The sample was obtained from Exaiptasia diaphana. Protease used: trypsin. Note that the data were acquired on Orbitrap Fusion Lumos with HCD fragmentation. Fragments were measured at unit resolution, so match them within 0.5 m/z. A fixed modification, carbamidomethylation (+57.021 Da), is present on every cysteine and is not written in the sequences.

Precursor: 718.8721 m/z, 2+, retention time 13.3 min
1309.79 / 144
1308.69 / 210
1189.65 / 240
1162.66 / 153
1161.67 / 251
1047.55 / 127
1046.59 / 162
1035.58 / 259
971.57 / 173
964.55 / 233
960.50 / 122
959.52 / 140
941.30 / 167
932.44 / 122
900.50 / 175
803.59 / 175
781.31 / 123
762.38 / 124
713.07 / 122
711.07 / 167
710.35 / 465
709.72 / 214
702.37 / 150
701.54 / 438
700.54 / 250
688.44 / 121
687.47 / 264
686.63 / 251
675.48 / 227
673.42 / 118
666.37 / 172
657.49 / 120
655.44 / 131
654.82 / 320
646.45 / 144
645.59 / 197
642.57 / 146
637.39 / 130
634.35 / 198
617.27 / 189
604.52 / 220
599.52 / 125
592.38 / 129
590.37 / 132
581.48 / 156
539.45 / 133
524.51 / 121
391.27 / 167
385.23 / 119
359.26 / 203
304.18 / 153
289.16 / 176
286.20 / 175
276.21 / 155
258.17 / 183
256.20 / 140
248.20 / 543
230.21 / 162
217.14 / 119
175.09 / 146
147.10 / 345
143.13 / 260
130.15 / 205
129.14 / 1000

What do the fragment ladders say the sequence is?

Converting the precursor at m/z 718.8721 (2+) to neutral mass gives 1435.730 Da.

Beginning at water plus a proton (19.018), read the y ions from the C-terminus:
y1 147.10: +128.08 = K/Q
y ion 604.52: +457.42 = a gap (residues unknown)
y ion 675.48: +70.96 = A
y ion 803.59: +128.11 = K/Q
y ion 932.44: +128.85 = E
y ion 1046.59: +114.15 = N
y ion 1161.67: +115.08 = D
y ion 1308.69: +147.02 = F
Subtracting the last y ion from MH+: 128.05 = K/Q

From a start of one proton (1.007), the b ions read from the N-terminal end:
b2 276.21: +275.20 = possibly C(+57.02) + D, or F + K/Q, or K/Q + M(+15.99)
b3 391.27: +115.06 = D
b5 634.35: +243.08 = possibly D + K/Q, or E + N, or G + W, or R + S
b6 762.38: +128.03 = K/Q
b ion 1189.65: +427.27 = a gap (residues unknown)
Remainder from the last b ion to MH+ minus water: 229.08 = possibly D + N, or K/Q + T

The complement of y 604.52 lies 356.43 from b 1189.65: a gap (residues unknown)
The complement of y 147.10 lies 100.99 from b 1189.65: T

That gives (K/Q)FDNE(K/Q)A[gap 356.43]T(K/Q); these steps do not settle the rest.

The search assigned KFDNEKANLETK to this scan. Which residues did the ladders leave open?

NLE weighs 356.170, for the gap of 356.43.
Calculated mass 1435.731 Da; observed 1435.730 Da.

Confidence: very high, 99%
Explained peaks: [(129.14, "y1-H2O"), (147.10, "y1"), (230.21, "y2-H2O"), (248.20, "y2 or a2"), (258.17, "b2-H2O"), (276.21, "b2"), (359.26, "y3-H2O"), (391.27, "b3"), (581.48, "y10++"), (604.52, "y5"), (617.27, "b5-NH3"), (634.35, "b5"), (654.82, "y11++"), (675.48, "y6"), (710.35, "p-H2O++"), (762.38, "b6"), (803.59, "y7"), (932.44, "y8"), (1046.59, "y9"), (1047.55, "y9 isotope"), (1161.67, "y10"), (1162.66, "y10 isotope"), (1189.65, "b10"), (1308.69, "y11"), (1309.79, "y11 isotope")]